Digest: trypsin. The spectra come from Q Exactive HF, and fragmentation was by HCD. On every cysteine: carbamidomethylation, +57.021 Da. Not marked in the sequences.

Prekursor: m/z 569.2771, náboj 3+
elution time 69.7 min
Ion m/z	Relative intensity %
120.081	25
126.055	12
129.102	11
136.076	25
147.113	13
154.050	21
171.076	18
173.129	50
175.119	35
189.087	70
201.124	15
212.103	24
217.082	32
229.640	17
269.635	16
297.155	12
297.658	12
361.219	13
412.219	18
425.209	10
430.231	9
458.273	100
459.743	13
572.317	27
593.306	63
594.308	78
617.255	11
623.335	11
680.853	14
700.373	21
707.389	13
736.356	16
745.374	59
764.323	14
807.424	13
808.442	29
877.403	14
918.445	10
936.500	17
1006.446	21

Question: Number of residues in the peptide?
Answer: It has 14 residues.

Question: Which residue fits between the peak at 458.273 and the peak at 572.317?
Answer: With a residue mass of 114.043, asparagine (N) matches the gap of 114.044.

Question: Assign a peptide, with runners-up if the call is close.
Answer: SEEDRFLEQNPSVR
Posterior probability: 99%
Other candidates: none

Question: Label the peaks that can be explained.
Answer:
y4	458.27
a2	189.09
y12^2+	745.37
y1	175.12
b2	217.08
y5	572.32
imm F	120.08
int. NP	212.10
b8	1006.45
y6	700.37
y4^2+	229.64
y11^2+	680.85
b7	877.40
b6	764.32
y3	361.22
y10^2+	623.34
b5	617.26

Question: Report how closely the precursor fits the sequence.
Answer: The calculated m/z equals 569.2762; accordingly, the error equals +1.6 ppm.